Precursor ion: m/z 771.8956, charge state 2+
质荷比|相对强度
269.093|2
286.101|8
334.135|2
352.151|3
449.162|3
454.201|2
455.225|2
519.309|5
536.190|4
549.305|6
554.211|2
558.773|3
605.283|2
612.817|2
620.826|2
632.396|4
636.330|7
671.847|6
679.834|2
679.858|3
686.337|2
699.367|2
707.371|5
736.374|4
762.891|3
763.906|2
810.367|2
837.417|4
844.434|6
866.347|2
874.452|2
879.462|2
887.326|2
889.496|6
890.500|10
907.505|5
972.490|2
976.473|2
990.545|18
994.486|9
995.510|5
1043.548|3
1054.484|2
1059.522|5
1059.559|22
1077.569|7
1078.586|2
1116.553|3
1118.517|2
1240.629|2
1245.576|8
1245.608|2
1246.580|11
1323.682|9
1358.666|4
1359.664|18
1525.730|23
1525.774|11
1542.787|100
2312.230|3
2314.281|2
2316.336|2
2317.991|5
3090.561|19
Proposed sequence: AIIEGSQHASPGFTK [99%]
Molecular formula: C68H107N19O22 | Calculated mass: 1541.7838 Da | Precursor error: -4.6 ppm | Cleavages seen: 10 of 14 | Taxon: Mus musculus | Measured neutral mass: 1541.777 Da
Peak identities:
| m/z | ion |
|---|---|
| 549.31 | y5 |
| 558.77 | y11 2+ |
| 636.33 | y6 |
| 679.83 | y13 2+ |
| 699.37 | b7 |
| 707.37 | y7 |
| 736.37 | y14 2+ |
| 762.89 | p-H2O 2+ |
| 844.43 | y8 |
| 972.49 | y9 |
| 976.47 | b10-H2O |
| 994.49 | b10 |
| 1059.52 | y10 |
| 1116.55 | y11 |
| 1245.58 | y12 |
| 1246.58 | y12 M+1 |
| 1358.67 | y13 |
| 1542.79 | p |

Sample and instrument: In terms of species, the sample is from Mus musculus. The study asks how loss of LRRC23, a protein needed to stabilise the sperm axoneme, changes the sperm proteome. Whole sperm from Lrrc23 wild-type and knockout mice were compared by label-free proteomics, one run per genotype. Conditions of this sample: material: sperm; genotype: Lrrc23 knockout; extract: urea lysate, trypsin digest. Digest: trypsin. The instrument used was timsTOF Pro.